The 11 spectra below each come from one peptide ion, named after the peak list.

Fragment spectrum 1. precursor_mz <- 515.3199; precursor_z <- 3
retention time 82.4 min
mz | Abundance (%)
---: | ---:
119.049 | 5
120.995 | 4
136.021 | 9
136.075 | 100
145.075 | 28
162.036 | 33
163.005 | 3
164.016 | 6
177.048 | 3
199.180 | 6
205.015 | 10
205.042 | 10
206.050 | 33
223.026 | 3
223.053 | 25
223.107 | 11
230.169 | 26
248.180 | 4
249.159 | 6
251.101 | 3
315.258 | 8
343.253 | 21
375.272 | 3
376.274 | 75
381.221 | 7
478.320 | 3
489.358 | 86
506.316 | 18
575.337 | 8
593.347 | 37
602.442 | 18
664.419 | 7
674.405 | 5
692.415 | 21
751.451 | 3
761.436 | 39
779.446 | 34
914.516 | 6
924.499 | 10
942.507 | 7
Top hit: [TMT6plex]-LYSVSYLLK[TMT6plex] (confidence 99%)
Modified residues: a TMT 6/10/11-plex tag on the N-terminus and a TMT 6/10/11-plex tag on K9; Bond coverage: 8 of 8; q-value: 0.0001; From protein: Filamin-A (Flna, Q8BTM8); Taxon: Mus musculus
Peaks accounted for: immonium Y at 136.075, y2 at 489.358, y1 at 376.274, b5-H2O at 761.436, b3 at 593.347, b5 at 779.446, intact tag at 230.169, b4 at 692.415, b1 at 343.253, y3 at 602.442, b2 at 506.316, int YS-CO at 223.107, b6-H2O at 924.499, a1 at 315.258, b3-H2O at 575.337, a4 at 664.419, b6 at 942.507, a6 at 914.516, b4-H2O at 674.405, a5 at 751.451, int YS at 251.101, a2 at 478.320

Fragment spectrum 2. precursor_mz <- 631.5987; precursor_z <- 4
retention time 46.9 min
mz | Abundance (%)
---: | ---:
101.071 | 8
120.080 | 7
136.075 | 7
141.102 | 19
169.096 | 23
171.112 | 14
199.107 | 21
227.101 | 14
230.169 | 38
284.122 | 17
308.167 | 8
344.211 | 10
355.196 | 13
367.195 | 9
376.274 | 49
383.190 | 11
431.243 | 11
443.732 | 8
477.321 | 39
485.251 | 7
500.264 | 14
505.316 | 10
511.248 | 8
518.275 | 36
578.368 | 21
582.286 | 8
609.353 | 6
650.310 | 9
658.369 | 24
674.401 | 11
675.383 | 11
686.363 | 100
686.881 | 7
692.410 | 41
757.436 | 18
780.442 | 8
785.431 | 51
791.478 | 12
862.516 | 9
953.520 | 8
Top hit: [TMT6plex]-NSSPAVPAPTPEGVQAVNTTK[TMT6plex] (confidence 99%)
Modified residues: a TMT 6/10/11-plex tag on the N-terminus and a TMT 6/10/11-plex tag on K21; Bond coverage: 13 of 20; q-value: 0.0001; From protein: Treacle protein (Tcof1, O08784); Taxon: Mus musculus
Peaks accounted for: b5 at 686.363, b6 at 785.431, y1 at 376.274, y4 at 692.410, y2 at 477.321, intact tag at 230.169, b3 at 518.275, a5 at 658.369, int PA at 169.096, y3 at 578.368, int PT at 199.107, int PA-CO at 141.102, a6 at 757.436, int PEG at 284.122, int AV at 171.112, int PE at 227.101, b3-H2O at 500.264, int SPAV at 355.196, y5 at 791.478, int PEGV at 383.190, y4-NH3 at 675.383, b2 at 431.243, y4-H2O at 674.401, b1 at 344.211, y6 at 862.516, int PAPT at 367.195, immonium Q at 101.071, int PEGVQA at 582.286, int PEGVQ at 511.248, b8 at 953.520, y11^2 at 686.881

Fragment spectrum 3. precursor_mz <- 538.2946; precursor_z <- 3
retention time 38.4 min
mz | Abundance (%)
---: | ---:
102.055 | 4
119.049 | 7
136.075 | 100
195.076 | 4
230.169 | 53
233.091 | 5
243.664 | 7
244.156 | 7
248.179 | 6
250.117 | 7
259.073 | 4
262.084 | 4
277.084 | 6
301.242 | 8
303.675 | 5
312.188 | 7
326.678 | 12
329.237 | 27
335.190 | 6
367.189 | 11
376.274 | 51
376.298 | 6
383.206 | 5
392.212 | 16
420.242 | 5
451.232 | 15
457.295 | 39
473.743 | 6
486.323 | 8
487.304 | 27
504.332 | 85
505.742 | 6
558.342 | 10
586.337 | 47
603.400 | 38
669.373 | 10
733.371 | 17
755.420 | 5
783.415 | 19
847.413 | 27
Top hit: [TMT6plex]-VQEM[Oxidation]NYVQK[TMT6plex] (confidence 99%)
Modified residues: a TMT 6/10/11-plex tag on the N-terminus, oxidation on M4 and a TMT 6/10/11-plex tag on K9; Bond coverage: 8 of 8; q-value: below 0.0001; From protein: Long-chain-fatty-acid--CoA ligase 4 (Acsl4, Q9QUJ7); Taxon: Mus musculus
Peaks accounted for: immonium Y at 136.075, y2 at 504.332, intact tag at 230.169, y1 at 376.274, b3 at 586.337, b2 at 457.295, y3 at 603.400, b5 at 847.413, b1 at 329.237, y2-NH3 at 487.304, b5-CH4SO at 783.415, b4 at 733.371, a3 at 558.342, b4-CH4SO at 669.373, y2-H2O at 486.323, a1 at 301.242, y2-NH3^2 at 244.156, int EM[Oxidation] at 277.084, int M[Oxidation]N at 262.084, int EM[Oxidation]-H2O at 259.073, immonium E at 102.055

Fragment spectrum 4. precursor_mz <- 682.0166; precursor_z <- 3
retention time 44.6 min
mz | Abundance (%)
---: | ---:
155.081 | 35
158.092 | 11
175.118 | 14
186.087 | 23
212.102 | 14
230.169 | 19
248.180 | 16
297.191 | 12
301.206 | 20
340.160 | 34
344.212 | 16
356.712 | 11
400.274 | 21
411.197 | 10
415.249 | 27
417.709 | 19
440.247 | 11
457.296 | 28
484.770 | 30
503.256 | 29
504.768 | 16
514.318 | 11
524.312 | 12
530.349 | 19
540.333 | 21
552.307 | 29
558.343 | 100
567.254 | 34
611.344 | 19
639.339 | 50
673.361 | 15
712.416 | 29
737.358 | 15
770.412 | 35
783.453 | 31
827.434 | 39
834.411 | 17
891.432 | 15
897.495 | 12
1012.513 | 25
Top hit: [TMT6plex]-AVGTPGANAGGAGPGISAM[Oxidation]SR (confidence 99%)
Modified residues: a TMT 6/10/11-plex tag on the N-terminus and oxidation on M19; Bond coverage: 12 of 20; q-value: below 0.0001; From protein: Protein PRRC2A (Prrc2a, Q7TSC1); Taxon: Mus musculus
Peaks accounted for: b4 at 558.343, y9-CH4SO at 827.434, y8-CH4SO at 770.412, int PG at 155.081, y5 at 567.254, int PGAN at 340.160, b7 at 783.453, b6 at 712.416, y5-CH4SO at 503.256, b3 at 457.296, y12-CH4SO at 1012.513, int AN at 186.087, b2 at 400.274, b4-H2O at 540.333, b1 at 301.206, a4 at 530.349, intact tag at 230.169, y8^2 at 417.709, y8 at 834.411, y7 at 737.358, y7-CH4SO at 673.361, y9 at 891.432, int GPG at 212.102, y1 at 175.118, b8 at 897.495, y1-NH3 at 158.092, int PGANA at 411.197

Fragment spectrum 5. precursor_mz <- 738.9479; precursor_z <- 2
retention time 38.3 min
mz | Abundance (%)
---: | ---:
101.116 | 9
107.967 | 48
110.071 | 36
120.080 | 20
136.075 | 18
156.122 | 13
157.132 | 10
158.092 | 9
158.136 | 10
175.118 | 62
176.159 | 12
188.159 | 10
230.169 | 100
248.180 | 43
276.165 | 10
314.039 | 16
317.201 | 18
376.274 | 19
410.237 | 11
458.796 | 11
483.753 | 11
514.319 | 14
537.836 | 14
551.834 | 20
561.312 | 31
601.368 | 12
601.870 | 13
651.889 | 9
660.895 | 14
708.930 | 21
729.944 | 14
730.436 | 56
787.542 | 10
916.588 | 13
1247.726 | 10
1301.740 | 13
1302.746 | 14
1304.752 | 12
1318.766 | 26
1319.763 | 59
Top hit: [TMT6plex]-SLK[TMT6plex]EWVTR (confidence 99%)
Modified residues: a TMT 6/10/11-plex tag on the N-terminus and a TMT 6/10/11-plex tag on K3; Bond coverage: 6 of 7; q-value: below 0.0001; From protein: E3 ubiquitin-protein ligase RNF213 (Rnf213, E9Q555); Taxon: Mus musculus
Peaks accounted for: intact tag at 230.169, y1 at 175.118, prec-NH3^2 at 730.436, y4 at 561.312, b5^2 at 551.834, b1 at 317.201, prec-H2O^2 at 729.944, b4 at 916.588, b6^2 iso1 at 601.870, b6^2 at 601.368, b4^2 at 458.796, y2 at 276.165, b3 at 787.542, y1-NH3 at 158.092, b7^2 at 651.889

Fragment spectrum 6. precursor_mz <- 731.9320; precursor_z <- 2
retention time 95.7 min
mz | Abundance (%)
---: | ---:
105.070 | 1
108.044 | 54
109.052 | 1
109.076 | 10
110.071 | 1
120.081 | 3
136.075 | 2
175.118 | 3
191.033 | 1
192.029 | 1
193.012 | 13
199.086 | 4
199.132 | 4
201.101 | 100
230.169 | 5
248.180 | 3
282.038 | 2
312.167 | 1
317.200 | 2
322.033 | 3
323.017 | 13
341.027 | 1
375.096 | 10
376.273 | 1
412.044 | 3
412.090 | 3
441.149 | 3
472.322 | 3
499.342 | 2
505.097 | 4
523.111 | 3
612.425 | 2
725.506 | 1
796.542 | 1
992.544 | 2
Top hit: [TMT6plex]-SIWFLDALIR (confidence 90%)
Modified residues: a TMT 6/10/11-plex tag on the N-terminus; Bond coverage: 3 of 9; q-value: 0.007; From protein: DNA-directed RNA polymerase I subunit RPA49 (Polr1e, Q8K202); Taxon: Mus musculus
Peaks accounted for: intact tag at 230.169, y1 at 175.118, immonium F at 120.081, y4 at 472.322, b1 at 317.200

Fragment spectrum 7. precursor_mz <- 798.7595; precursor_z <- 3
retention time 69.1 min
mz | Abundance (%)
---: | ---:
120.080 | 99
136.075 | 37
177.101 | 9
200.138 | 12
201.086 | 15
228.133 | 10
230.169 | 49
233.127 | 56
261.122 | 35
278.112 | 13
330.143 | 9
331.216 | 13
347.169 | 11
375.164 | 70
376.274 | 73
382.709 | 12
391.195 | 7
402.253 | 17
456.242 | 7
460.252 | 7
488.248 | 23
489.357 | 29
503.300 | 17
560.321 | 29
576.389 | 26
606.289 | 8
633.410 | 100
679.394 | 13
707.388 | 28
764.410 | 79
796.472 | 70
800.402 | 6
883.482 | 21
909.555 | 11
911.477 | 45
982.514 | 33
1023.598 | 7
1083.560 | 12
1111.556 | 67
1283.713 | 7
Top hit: [TMT6plex]-TATGFGFAEPYNLYGSLK[TMT6plex] (confidence 99%)
Modified residues: a TMT 6/10/11-plex tag on the N-terminus and a TMT 6/10/11-plex tag on K18; Bond coverage: 16 of 17; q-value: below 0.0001; From protein: Phosphatidylinositol 3-kinase regulatory subunit beta (Pik3r2, O08908); Taxon: Mus musculus
Peaks accounted for: y4 at 633.410, immonium F at 120.080, b6 at 764.410, y1 at 376.274, int PYN at 375.164, y5 at 796.472, b9 at 1111.556, int PY-CO at 233.127, intact tag at 230.169, b7 at 911.477, immonium Y at 136.075, int PY at 261.122, b8 at 982.514, b4 at 560.321, y2 at 489.357, b5 at 707.388, y3 at 576.389, int PYNL at 488.248, a7 at 883.482, b2 at 402.253, b3 at 503.300, int AE at 201.086, int YN at 278.112, b1 at 331.216, a5 at 679.394, int NL-CO at 200.138, a9 at 1083.560, y6 at 909.555, int NL at 228.133, y7 at 1023.598, int YNL at 391.195, y9 at 1283.713

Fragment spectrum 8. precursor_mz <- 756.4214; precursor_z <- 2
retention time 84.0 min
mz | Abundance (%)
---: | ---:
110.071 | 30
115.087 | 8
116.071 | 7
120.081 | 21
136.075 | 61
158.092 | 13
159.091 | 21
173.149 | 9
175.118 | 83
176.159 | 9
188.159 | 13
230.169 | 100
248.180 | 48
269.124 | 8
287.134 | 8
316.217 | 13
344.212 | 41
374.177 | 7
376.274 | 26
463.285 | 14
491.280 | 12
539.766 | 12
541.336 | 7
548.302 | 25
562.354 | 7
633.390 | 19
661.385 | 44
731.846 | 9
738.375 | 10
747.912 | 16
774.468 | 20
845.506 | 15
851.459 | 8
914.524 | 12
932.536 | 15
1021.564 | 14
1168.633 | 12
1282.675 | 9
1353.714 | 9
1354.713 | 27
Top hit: [TMT6plex]-NFGLIASYLER (confidence 99%)
Modified residues: a TMT 6/10/11-plex tag on the N-terminus; Bond coverage: 8 of 10; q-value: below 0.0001; From protein: Nuclear receptor corepressor 1 (Ncor1, Q60974); Taxon: Mus musculus
Peaks accounted for: intact tag at 230.169, y1 at 175.118, immonium Y at 136.075, b4 at 661.385, b1 at 344.212, b3 at 548.302, immonium F at 120.081, b5 at 774.468, a4 at 633.390, prec-NH3^2 at 747.912, b6 at 845.506, b7 at 932.536, a2 at 463.285, y9 at 1021.564, a1 at 316.217, y1-NH3 at 158.092, y10 at 1168.633, b7-H2O at 914.524, b2 at 491.280, y6 at 738.375, y7 at 851.459, y2-NH3 at 287.134

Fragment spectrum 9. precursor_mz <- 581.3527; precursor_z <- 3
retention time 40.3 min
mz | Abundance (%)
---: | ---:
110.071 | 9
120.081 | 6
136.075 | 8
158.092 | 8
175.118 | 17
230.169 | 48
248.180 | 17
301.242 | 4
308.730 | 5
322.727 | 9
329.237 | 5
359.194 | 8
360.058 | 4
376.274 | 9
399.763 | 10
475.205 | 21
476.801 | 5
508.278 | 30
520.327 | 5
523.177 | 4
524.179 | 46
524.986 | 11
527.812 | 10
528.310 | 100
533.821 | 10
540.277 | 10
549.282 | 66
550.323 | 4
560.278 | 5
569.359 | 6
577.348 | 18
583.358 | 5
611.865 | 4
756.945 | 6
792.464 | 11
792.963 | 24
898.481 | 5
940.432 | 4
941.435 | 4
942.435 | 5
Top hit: [TMT6plex]-K[TMT6plex]GPGPGGGVGGSK[TMT6plex] (confidence 90%)
Modified residues: a TMT 6/10/11-plex tag on the N-terminus, a TMT 6/10/11-plex tag on K1 and a TMT 6/10/11-plex tag on K13; Bond coverage: 7 of 12; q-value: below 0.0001; From protein: Arf-GAP domain and FG repeat-containing protein 2 (Agfg2, Q80WC7); Taxon: Mus musculus
Peaks accounted for: intact tag at 230.169, y4 at 577.348, b4^2 at 399.763, b8^2 at 533.821, y1 at 376.274, b2^2 at 322.727, y3 at 520.327, b9^2 at 583.358, b6^2 at 476.801, b10^2 at 611.865

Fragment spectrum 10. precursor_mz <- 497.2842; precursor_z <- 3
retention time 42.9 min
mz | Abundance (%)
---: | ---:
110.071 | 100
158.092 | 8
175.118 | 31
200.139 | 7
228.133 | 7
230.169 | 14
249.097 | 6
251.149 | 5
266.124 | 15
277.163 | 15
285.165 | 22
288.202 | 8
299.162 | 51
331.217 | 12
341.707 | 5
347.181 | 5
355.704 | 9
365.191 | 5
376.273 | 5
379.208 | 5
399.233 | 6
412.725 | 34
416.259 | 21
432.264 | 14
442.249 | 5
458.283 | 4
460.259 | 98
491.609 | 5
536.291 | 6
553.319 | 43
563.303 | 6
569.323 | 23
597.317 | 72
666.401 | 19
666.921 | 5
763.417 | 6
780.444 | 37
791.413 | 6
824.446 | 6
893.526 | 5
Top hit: [TMT6plex]-TEHINIHQLR (confidence 99%)
Modified residues: a TMT 6/10/11-plex tag on the N-terminus; Bond coverage: 9 of 9; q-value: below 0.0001; From protein: Hematopoietic lineage cell-specific protein (Hcls1, P49710); Taxon: Mus musculus
Peaks accounted for: immonium H at 110.071, b2 at 460.259, b3 at 597.317, b3^2 at 299.162, y4 at 553.319, y6 at 780.444, b5^2 at 412.725, y1 at 175.118, a3 at 569.323, y3 at 416.259, y5 at 666.401, y4^2 at 277.163, int HQ at 266.124, intact tag at 230.169, a2 at 432.264, b1 at 331.217, b4^2 at 355.704, y1-NH3 at 158.092, y2 at 288.202, int IN at 228.133, int IN-CO at 200.139, y6-NH3 at 763.417, y4-NH3 at 536.291, y3-NH3 at 399.233, b5 at 824.446, int HIN at 365.191, y7 at 893.526, prec-NH3^3 at 491.609, int HI at 251.149, int IHQ at 379.208, b2-H2O at 442.249

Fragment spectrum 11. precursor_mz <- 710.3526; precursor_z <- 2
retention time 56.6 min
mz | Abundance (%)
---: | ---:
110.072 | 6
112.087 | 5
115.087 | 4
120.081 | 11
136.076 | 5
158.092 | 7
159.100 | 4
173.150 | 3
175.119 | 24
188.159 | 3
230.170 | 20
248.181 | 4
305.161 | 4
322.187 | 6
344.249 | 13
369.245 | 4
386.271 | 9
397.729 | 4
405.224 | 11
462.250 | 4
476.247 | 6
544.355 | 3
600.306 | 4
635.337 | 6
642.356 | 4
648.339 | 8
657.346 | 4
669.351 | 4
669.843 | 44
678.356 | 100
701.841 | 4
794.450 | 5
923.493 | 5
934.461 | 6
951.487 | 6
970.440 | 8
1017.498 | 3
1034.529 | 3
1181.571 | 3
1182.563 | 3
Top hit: [TMT6plex]-RWSYEM[Oxidation]FR (confidence 99%)
Modified residues: a TMT 6/10/11-plex tag on the N-terminus and oxidation on M6; Bond coverage: 4 of 7; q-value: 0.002; From protein: Acetyl-CoA carboxylase 1 (Acaca, Q5SWU9); Taxon: Mus musculus
Peaks accounted for: prec-CH4SO^2 at 678.356, y1 at 175.119, intact tag at 230.170, immonium F at 120.081, y3-CH4SO at 405.224, b1 at 386.271, y7-CH4SO at 970.440, y1-NH3 at 158.092, y2 at 322.187, b5^2 at 476.247, b5-NH3 at 934.461, b5 at 951.487, a5 at 923.493, immonium Y at 136.076, immonium R-NH3 at 112.087, y2-NH3 at 305.161, prec-NH3^2 at 701.841, b3-NH3 at 642.356, a2 at 544.355, b6-CH4SO at 1034.529

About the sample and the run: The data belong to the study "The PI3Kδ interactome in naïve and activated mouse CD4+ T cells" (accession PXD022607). Origin (species): Mus musculus. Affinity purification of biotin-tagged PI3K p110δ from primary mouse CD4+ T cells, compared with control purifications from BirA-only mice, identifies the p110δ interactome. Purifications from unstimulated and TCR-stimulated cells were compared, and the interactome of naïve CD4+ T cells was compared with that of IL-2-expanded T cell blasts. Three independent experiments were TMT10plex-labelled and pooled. Streptavidin pull-down of p110δ-AviTag or control from lysates; in-gel trypsin digestion; TMT10plex labelling; high-pH reversed-phase fractionation; nLC-MS/MS on Q Exactive Plus with HCD. Conditions of this sample: material: CD4+ T cell blasts; extract: streptavidin affinity purification; mixed: p110δ-AviTag vs control pull-down, unstimulated vs TCR-stimulated. The peptides come from proteins digested with trypsin. Spectra were recorded on Q Exactive Plus using HCD fragmentation.